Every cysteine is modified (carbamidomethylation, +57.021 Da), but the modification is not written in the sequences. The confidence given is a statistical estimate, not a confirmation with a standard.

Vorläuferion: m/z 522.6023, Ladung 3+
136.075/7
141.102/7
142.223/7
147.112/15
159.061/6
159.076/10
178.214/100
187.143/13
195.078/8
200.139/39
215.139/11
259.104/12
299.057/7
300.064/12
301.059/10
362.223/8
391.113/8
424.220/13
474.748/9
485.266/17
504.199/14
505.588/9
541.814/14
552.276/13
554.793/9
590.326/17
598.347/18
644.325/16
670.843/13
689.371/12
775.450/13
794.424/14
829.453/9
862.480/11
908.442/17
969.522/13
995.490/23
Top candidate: NLETISNK[+114.0429]QNYK
Estimated probability: 98%
PTMs: a diglycine remnant of ubiquitin on K8; Calculated monoisotopic mass: 1564.7845 Da; Cleavages seen: 7 of 11; Protein: dTDP-D-glucose 4,6-dehydratase (TGDS, O95455); Location: 60-71; Taxon: Homo sapiens; Precursor neutral mass: 1564.785 Da
Identified fragments: 200.139 is a2+; 995.490 is y7+; 908.442 is y6+; 147.112 is y1+; 794.424 is y5+; 424.220 is y3+; 552.276 is y4+; 554.793 is y8++; 136.075 is imm. Y

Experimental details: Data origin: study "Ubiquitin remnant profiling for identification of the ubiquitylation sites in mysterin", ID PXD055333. Source species: Homo sapiens. Recorded for this sample: strain: HEK293T; material: cells; genotype: mysterin RZ finger mutant (H4509A) overexpression; extract: K-ε-GG ubiquitin remnant peptide enrichment. Proteins were subjected to digestion with trypsin. The fragmentation method was HCD, and the measurements were made on Orbitrap Fusion Lumos.